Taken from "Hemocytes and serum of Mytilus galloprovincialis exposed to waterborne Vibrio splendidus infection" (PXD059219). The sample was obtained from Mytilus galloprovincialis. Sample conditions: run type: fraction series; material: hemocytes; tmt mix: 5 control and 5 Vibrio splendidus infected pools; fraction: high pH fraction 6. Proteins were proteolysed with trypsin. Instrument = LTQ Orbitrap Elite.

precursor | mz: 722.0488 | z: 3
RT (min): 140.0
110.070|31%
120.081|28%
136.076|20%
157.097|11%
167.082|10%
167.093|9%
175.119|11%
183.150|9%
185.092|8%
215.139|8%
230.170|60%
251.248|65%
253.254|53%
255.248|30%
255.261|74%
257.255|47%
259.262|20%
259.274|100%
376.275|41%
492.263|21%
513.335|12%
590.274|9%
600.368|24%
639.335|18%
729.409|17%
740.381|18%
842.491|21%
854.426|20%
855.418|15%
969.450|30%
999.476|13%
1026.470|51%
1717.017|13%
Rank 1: (+229.16)-FDFTNNGPSILESHK(+229.16) (probable, 90%)
Modifications: a TMT 6/10/11-plex tag on the N-terminus and a TMT 6/10/11-plex tag on K15
Calculated mass: 2163.1366 Da
Error: -5.6 ppm
Share of listed intensity explained: 34%
Bond coverage: 9 of 14
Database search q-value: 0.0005
Observed mass: 2163.125 Da
Peaks accounted for:
110.070|31% "imm(H)"
120.081|28% "imm(F)"
136.076|20% "?"
157.097|11% "?"
167.082|10% "?"
167.093|9% "?"
175.119|11% "?"
183.150|9% "?"
185.092|8% "?"
215.139|8% "?"
230.170|60% "tag ion"
251.248|65% "?"
253.254|53% "?"
255.248|30% "?"
255.261|74% "?"
257.255|47% "?"
259.262|20% "?"
259.274|100% "?"
376.275|41% "y1"
492.263|21% "b2"
513.335|12% "y2"
590.274|9% "?"
600.368|24% "y3"
639.335|18% "b3"
729.409|17% "y4"
740.381|18% "b4"
842.491|21% "y5"
854.426|20% "b5"
855.418|15% "?"
969.450|30% "?"
999.476|13% "?"
1026.470|51% "?"
1717.017|13% "?"